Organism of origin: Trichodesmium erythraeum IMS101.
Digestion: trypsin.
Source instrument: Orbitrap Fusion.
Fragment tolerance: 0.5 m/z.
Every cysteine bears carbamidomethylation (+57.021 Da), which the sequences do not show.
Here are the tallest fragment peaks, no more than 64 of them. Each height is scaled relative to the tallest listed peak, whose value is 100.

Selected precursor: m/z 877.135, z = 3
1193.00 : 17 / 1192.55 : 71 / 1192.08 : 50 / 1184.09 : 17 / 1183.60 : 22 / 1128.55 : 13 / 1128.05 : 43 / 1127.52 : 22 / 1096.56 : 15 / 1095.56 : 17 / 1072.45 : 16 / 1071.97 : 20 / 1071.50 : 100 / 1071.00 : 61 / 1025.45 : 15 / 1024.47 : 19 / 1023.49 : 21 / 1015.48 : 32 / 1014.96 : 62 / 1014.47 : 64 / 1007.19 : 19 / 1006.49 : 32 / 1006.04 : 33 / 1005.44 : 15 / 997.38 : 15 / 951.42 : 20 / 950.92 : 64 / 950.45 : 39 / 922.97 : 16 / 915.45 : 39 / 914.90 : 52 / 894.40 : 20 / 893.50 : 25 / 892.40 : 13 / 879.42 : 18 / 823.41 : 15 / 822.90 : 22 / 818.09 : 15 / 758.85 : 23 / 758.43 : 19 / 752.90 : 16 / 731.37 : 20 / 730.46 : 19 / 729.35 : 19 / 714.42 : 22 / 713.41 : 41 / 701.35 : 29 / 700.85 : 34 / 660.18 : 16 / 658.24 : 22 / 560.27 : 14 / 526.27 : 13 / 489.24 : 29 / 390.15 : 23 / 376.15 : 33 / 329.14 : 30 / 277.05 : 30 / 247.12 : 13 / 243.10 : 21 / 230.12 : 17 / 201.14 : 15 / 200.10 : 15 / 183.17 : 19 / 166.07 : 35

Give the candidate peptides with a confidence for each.
  VM[Oxidation]ELLQAAIEDTVSREDLAILQR	99%

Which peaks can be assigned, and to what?
y19++ 1071.50 | y21++ 1192.55 | y17++ 950.92 | y18++ 1014.47 | y16++ 914.90 | y20++ 1128.05 | y6 713.41 | y12++ 700.85 | b3 376.15 | b4 489.24 | y14++ 822.90 | y6 M+1 714.42 | y13++ 758.43 | b6 730.46 | y15++ 879.42 | y9-H2O 1095.56 | y9-H2O M+1 1096.56 | b2 247.12

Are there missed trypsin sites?
n = 1; after R15.